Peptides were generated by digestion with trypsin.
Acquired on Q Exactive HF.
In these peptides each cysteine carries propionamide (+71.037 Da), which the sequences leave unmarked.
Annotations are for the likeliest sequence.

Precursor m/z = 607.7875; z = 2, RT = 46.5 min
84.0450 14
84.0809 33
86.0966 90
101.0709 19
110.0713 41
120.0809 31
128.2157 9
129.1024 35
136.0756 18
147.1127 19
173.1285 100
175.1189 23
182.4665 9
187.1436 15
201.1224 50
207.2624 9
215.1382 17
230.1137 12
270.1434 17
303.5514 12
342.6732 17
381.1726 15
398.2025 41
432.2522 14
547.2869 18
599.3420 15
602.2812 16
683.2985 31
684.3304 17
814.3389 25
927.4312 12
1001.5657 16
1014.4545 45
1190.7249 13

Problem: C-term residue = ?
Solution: Residue: arginine (R).

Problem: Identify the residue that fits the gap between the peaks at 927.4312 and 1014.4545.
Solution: Here the gap is 87.0233, a match for serine (S) with its residue mass of 87.0320.

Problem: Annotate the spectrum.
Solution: 84.0450 [Imm-E-H2O], 86.0966 [Imm-L/I], 136.0756 [Imm-Y], 173.1285 [a2+], 175.1189 [y1+], 201.1224 [b2+], 270.1434 [b3-H2O+], 683.2985 [y5+], 814.3389 [y6+], 927.4312 [y7+], 1014.4545 [y8+]

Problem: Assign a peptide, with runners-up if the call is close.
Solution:
1. SLSLMYESER (confidence 0.99)